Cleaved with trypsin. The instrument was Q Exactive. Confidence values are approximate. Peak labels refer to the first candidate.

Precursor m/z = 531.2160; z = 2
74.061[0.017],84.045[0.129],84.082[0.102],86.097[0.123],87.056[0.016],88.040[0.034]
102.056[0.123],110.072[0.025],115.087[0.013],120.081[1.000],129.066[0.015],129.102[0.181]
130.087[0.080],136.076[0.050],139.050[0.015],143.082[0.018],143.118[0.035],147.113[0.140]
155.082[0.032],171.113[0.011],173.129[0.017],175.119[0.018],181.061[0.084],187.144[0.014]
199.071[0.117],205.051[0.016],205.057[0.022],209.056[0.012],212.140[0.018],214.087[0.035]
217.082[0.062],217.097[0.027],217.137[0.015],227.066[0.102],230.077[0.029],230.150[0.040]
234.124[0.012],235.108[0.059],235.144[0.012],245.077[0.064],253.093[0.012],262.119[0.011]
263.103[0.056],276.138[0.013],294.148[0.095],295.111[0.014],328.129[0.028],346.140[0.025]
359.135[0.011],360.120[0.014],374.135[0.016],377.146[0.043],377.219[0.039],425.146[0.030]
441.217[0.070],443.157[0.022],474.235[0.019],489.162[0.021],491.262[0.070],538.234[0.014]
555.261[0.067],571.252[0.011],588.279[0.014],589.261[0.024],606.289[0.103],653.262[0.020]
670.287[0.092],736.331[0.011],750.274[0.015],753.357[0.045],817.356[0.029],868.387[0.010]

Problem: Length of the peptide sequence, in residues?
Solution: Length: 8 residues.

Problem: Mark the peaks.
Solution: 147.113 -> y1, 294.148 -> y2, 441.217 -> y3, 555.261 -> y4, 670.287 -> y5, 817.356 -> y6, 245.077 -> b2, 129.102 -> y1-H2O, 130.087 -> y1-NH3, 230.150 -> y2-CH4SO, 276.138 -> y2-H2O, 377.219 -> y3-CH4SO, 491.262 -> y4-CH4SO, 538.234 -> y4-NH3, 606.289 -> y5-CH4SO, 653.262 -> y5-NH3, 753.357 -> y6-CH4SO, 868.387 -> y7-CH4SO, 227.066 -> b2-H2O, 374.135 -> b3-H2O, 489.162 -> b4-H2O, 750.274 -> b6-H2O, 102.056 -> a1, 217.082 -> a2, 230.077 -> int DN, 234.124 -> int NF-CO, 235.108 -> int DF-CO, 262.119 -> int NF, 263.103 -> int DF, 295.111 -> int FM[+15.9949], 377.146 -> int FDN, 84.045 -> E-H2O immonium, 84.082 -> K-NH3 immonium, 87.056 -> N immonium, 88.040 -> D immonium, 120.081 -> F immonium

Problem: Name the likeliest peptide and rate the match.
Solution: EDFDNFM[+15.9949]K
Estimated confidence: very high

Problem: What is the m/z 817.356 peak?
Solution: The signal at m/z 817.356 corresponds to y6, namely the last 6 residues (FDNFMK), charge 1+.

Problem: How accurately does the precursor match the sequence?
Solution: Since the calculated m/z is 531.2159, the error works out to +0.3 ppm.

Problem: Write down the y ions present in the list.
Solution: y1, y2, y3, y4, y5 and y6.

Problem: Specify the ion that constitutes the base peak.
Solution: The ion F immonium accounts for m/z 120.081: the immonium ion of phenylalanine.